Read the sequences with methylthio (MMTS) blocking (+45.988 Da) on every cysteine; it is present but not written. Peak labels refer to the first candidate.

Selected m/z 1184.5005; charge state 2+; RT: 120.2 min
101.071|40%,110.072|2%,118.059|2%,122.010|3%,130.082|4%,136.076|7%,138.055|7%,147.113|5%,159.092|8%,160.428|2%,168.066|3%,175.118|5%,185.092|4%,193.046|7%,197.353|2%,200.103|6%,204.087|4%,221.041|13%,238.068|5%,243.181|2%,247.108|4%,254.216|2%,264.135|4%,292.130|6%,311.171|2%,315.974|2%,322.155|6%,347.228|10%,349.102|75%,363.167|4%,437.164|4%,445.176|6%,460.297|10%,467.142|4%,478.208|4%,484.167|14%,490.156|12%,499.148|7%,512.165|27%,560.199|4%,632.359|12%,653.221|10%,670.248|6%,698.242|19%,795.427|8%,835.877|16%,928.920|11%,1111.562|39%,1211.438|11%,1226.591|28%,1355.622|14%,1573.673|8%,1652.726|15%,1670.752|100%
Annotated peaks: 147.113 y1; 347.228 y3; 632.359 y6; 795.427 y7; 1111.562 y11; 1226.591 y12; 1355.622 y13; 1670.752 y16; 835.877 y16 2+; 928.920 y17 2+; 221.041 b2; 349.102 b3; 512.165 b4; 698.242 b5; 1652.726 y16-H2O; 122.010 a1; 193.046 a2; 484.167 a4; 670.248 a5; 185.092 internal PS; 200.103 internal AQ; 264.135 internal QY-CO; 292.130 internal QY; 363.167 internal AQY; 437.164 internal TYGD; 445.176 internal PSME; 478.208 internal QYW; 560.199 internal PSMEN(+0.98); 101.071 immonium Q; 136.076 immonium Y; 159.092 immonium W
Match: CAQYWPSMEN(+0.98)GSATYGDITVK
Assignment confidence: 0.99
Close rivals: none in contention
Modifications: deamidation on N10 | Formula: C102H150N24O35S3 | Error: +0.3 ppm | Protein match: Receptor-type tyrosine-protein phosphatase C (PTPRC, A0A8V0YFC8)

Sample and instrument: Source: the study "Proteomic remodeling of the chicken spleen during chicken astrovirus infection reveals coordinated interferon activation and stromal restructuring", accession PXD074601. Origin (species): Gallus gallus. The study asks how chicken astrovirus infection, linked to white chick syndrome, changes the spleen proteome. Twenty-one-day-old specific-pathogen-free White Leghorn chickens were orally infected with the virus or given PBS, and spleens taken 4 days later were compared by label-free quantitative proteomics and integrated with earlier RNA-seq data. The sample: strain: specific-pathogen-free White Leghorn; material: spleen; time: 4 days post-infection. Protease for the digest: trypsin. Measured on Q Exactive.